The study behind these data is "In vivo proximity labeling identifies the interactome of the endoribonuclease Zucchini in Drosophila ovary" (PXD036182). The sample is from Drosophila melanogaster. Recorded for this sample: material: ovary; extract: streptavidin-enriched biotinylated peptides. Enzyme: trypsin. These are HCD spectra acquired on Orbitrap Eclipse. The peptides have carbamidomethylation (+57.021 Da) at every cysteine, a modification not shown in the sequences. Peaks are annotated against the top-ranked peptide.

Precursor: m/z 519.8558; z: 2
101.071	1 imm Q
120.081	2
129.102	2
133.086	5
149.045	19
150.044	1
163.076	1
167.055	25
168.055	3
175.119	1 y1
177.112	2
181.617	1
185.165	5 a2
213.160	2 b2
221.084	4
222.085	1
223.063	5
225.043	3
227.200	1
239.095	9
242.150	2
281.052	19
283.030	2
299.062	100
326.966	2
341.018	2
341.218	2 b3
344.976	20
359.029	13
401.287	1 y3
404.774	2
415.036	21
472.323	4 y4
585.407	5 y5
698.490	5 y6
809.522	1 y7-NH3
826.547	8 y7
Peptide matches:
1. VLQLLAILR (90%)
Mods: none
Chemical formula: C49H91N13O11
Calculated mass: 1037.6961 Da
Precursor mass error: +0.9 ppm
Intensity explained: 12%
Backbone bonds with an ion: 6 of 8
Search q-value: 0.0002
Protein match: Solute carrier family 66 member 3 (Dmel\CG1265, Q9VZF3)
Location: 150-158
Organism: Drosophila melanogaster
Order taken from the database: V1-L2